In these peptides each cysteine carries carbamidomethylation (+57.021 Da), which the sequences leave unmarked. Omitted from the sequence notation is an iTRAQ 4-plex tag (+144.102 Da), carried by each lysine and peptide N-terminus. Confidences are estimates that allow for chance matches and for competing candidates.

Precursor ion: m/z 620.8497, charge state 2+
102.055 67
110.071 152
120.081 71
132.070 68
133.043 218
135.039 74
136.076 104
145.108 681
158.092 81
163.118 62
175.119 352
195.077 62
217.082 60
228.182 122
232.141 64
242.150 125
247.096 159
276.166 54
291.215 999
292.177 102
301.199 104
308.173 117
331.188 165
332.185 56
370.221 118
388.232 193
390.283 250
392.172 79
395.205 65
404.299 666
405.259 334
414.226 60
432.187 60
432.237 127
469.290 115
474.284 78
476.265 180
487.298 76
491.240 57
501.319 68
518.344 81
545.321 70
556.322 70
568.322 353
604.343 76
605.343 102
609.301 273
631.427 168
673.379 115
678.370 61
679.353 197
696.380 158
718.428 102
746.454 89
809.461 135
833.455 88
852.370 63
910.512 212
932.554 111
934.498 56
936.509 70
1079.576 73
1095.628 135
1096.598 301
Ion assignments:
- 291.22: y1
- 145.11: cleaved tag
- 568.32: y3
- 405.26: y2
- 910.51: y6
- 679.35: y4-NH3
- 388.23: y2-NH3
- 331.19: b1
- 696.38: y4
- 809.46: y5
- 432.24: b2
- 673.38: b4
- 136.08: Imm-Y
- 545.32: b3
- 678.37: y4-H2O
- 414.23: b2-H2O
Candidate peptides:
1) WTIQYNK, 99%
Chemical formula: C53[13C]6H89N13[15N]2O14
Calculated mass: 1239.6855 Da
Precursor error: -0.6 ppm
Share of listed intensity explained: 40%
Bonds covered: 6 of 6
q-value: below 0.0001
Protein: C-1-tetrahydrofolate synthase, cytoplasmic (Mthfd1, Q922D8)
Residues: 303-309
Observed mass: 1239.685 Da
Stretches of unproven order: none

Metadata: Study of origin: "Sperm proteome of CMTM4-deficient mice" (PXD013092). Source organism: Mus musculus. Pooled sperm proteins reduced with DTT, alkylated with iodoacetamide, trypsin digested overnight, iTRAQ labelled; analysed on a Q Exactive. Conditions of this sample: material: sperm; itraq mix: Cmtm4 knockout and wild type. Proteolysis was carried out with trypsin. Measurements were performed with Q Exactive as the instrument.